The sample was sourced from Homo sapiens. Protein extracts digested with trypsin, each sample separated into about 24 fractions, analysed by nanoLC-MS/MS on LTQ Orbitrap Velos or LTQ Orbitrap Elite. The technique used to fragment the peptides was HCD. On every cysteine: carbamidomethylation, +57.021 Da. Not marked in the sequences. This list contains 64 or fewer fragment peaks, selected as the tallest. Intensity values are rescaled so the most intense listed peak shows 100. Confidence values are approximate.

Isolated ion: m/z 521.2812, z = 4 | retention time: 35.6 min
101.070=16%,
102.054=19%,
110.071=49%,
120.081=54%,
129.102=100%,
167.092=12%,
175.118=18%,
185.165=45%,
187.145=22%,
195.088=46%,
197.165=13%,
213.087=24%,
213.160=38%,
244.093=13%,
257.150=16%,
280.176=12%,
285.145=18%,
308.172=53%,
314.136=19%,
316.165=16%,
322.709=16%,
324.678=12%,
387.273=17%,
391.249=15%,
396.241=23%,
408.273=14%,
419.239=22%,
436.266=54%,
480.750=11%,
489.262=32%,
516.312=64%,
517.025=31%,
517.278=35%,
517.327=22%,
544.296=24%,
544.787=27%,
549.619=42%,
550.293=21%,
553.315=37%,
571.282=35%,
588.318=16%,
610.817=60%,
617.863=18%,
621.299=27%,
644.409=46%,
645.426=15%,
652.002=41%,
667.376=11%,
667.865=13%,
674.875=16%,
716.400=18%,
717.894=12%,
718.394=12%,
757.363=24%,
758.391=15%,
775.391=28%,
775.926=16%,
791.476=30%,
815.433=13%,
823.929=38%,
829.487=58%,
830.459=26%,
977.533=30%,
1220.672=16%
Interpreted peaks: 175.118 (y1); 387.273 (y3); 516.312 (y4); 644.409 (y5); 322.709 (y5^2); 791.476 (y6); 396.241 (y6^2); 977.533 (y8); 610.817 (y10^2); 717.894 (y12^2); 775.391 (y13^2); 823.929 (y14^2); 549.619 (y14^3); 652.002 (y17^3); 436.266 (b4); 324.678 (b6^2); 489.262 (b9^2); 544.296 (y9-H2O^2); 544.787 (y9-NH3^2); 419.239 (b4-NH3); 316.165 (b6-NH3^2); 480.750 (b9-NH3^2); 408.273 (a4); 517.025 (p-NH3^4); 167.092 (int(GH-CO)); 185.165 (int(LV-CO)); 195.088 (int(GH)); 213.087 (int(PD)); 213.160 (int(LV)); 244.093 (int(N[+0.9840]Q)); 308.172 (int(LGH)); 314.136 (int(PDT)); 101.070 (imm(Q)); 102.054 (imm(E)); 110.071 (imm(H)); 120.081 (imm(F)); 517.278 (p-NH3^4 iso1); 718.394 (y12^2 iso1)
Ranked matches:
#1 KLGHPDTLN[+0.9840]QGEFKELVR: 75%
#2 KLGHPDTLNQ[+0.9840]GEFKELVR: 20%
These differ only in where the modification sits.